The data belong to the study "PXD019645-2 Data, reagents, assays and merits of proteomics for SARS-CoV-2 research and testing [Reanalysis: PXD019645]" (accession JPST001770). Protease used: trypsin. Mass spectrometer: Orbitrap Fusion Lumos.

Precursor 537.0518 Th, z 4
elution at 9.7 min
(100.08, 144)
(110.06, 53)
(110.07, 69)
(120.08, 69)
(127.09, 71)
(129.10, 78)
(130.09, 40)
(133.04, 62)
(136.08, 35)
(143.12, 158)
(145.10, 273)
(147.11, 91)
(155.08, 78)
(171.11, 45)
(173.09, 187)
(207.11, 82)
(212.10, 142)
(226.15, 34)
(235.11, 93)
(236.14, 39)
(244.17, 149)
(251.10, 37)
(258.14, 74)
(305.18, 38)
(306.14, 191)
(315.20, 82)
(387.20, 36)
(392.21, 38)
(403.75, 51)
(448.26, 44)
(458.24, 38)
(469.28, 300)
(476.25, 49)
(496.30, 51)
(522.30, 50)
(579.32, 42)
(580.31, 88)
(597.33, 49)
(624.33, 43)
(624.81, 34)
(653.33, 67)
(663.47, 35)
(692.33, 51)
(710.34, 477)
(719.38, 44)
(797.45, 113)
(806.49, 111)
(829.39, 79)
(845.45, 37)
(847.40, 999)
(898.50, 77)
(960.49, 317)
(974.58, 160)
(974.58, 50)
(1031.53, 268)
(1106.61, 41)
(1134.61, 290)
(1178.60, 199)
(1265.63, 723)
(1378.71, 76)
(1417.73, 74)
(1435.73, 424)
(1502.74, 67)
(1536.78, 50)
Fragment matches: 469.28: y(5)+ | 1134.61: b(10)+ | 974.58: b(9)+ | 244.17: y(2)+ | 797.45: y(8)+ | 806.49: b(7)+ | 147.11: y(1)+ | 580.31: y(6)-NH3+ | 315.20: y(3)+ | 129.10: y(1)-H2O+ | 898.50: y(9)+ | 133.04: imm C(cam) | 403.75: b(7)++ | 1536.78: y(15)-NH3+ | 597.33: y(6)+ | 1106.61: a(10)+ | 130.09: y(1)-NH3+ | 226.15: y(2)-H2O+
Best candidate: RPKPLVDPAC[+57.0215]ITSIQPGAPK (confidence 0.99)
Mods: carbamidomethylation on C10 | Calculated mass: 2144.1776 Da | Precursor mass error: +0.2 ppm | Neutral mass: 2144.178 Da | Stretches of unproven order: R1-D7, P8-A9, S13-I14, P16-G17